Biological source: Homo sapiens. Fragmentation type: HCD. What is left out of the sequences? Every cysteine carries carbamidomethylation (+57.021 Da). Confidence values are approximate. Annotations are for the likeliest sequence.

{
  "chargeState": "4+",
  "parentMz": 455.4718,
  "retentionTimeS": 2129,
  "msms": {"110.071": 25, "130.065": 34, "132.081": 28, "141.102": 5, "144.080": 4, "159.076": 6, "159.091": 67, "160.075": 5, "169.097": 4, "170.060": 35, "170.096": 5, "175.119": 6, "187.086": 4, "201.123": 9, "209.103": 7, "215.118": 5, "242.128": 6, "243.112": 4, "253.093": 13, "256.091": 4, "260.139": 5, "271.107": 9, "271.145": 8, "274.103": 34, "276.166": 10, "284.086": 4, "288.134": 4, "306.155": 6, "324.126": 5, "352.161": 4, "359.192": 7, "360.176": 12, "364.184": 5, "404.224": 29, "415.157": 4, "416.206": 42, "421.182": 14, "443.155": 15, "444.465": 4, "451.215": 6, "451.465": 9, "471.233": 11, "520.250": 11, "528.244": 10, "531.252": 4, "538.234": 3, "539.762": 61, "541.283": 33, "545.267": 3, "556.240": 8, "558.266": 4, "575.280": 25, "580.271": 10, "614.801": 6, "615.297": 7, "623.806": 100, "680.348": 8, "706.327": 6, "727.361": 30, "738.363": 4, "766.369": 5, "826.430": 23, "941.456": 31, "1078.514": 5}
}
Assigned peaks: 175.119 y1 | 276.166 y2 | 404.224 y3 | 541.283 y4 | 271.145 y4++ | 727.361 y5 | 364.184 y5++ | 826.430 y6 | 941.456 y7 | 471.233 y7++ | 1078.514 y8 | 539.762 y8++ | 360.176 y8+++ | 575.280 y9++ | 623.806 y10++ | 416.206 y10+++ | 680.348 y11++ | 766.369 y13++ | 288.134 b2 | 531.252 y8-NH3++ | 614.801 y10-H2O++ | 615.297 y10-NH3++ | 260.139 a2 | 451.215 p-NH3++++ | 141.102 int PA-CO | 159.076 int TG | 169.097 int PA | 209.103 int AH | 253.093 int HD | 256.091 int TGD-H2O | 274.103 int TGD | 306.155 int PAH | 352.161 int HDV | 421.182 int PAHD | 520.250 int PAHDV | 706.327 int PAHDVW | 110.071 imm. H | 159.091 imm. W | 451.465 p-NH3++++ isotope
Suggested sequence: WTGDIPAHDVWHQTR
Probability correct: 99%
Mods: none
Formula: C82H115N25O23
Monoisotopic mass: 1817.8598 Da
Mass error: -0.9 ppm
Explained intensity: 75%
Species: Homo sapiens
Precursor neutral mass: 1817.858 Da
Order taken from the database: W1-T2, G3-D4